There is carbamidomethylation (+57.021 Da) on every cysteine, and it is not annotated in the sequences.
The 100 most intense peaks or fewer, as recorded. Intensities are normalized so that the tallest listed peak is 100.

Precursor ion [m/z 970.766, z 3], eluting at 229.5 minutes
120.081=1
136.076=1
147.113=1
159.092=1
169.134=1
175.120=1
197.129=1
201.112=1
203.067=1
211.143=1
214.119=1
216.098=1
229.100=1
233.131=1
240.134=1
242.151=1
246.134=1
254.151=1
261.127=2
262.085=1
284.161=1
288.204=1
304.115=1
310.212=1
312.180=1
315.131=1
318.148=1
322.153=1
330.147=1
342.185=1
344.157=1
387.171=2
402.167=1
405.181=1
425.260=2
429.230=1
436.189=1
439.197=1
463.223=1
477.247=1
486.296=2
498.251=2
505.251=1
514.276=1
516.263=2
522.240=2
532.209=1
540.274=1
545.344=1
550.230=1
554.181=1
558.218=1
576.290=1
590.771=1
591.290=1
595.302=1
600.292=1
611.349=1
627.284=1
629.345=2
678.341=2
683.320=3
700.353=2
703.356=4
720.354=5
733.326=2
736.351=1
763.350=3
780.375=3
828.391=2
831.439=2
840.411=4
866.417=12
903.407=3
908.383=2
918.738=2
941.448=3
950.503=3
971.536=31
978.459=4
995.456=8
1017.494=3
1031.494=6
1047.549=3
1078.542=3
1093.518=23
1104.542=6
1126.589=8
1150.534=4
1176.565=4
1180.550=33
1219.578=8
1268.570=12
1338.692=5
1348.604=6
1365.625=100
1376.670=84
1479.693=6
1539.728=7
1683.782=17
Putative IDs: {"SDTPMLYAYM[+15.9949]NELPSWEYYDLHR": "65%", "SDTPM[+15.9949]LYAYMNELPSWEYYDLHR": "20%"}
The doubt is over which residue is modified.
Measured neutral mass: 2909.276 Da
Peak identities (best match): 175.120 y(1); 312.180 y(2); 425.260 y(3); 703.356 y(5); 866.417 y(6); 995.456 y(7); 1268.570 y(9); 1365.625 y(10); 683.320 y(10)++; 903.407 y(21)+++; 203.067 b(2); 304.115 b(3); 532.209 b(5); 1348.604 y(10)-NH3; 627.284 b(6)-H2O; 330.147 int(TPM); 342.185 int(PML); 505.251 int(PMLY); 576.290 int(PMLYA); 136.076 immonium Y; 159.092 immonium W

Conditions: Species listed for the study: Homo sapiens and Toxoplasma gondii RH. Experimental condition: strain: RH AP2XII-1 mAID / AP2XI-2 mAID; material: infected human foreskin fibroblast cells; genotype: AP2XII-1 and AP2XI-2 conditional double knockdown (auxin-inducible degron); treatment: indole-3-acetic acid (AP2 depletion); time: 48 h; medium: DMEM with 10% fetal bovine serum. The peptides come from proteins digested with trypsin. Spectra from Q Exactive HF.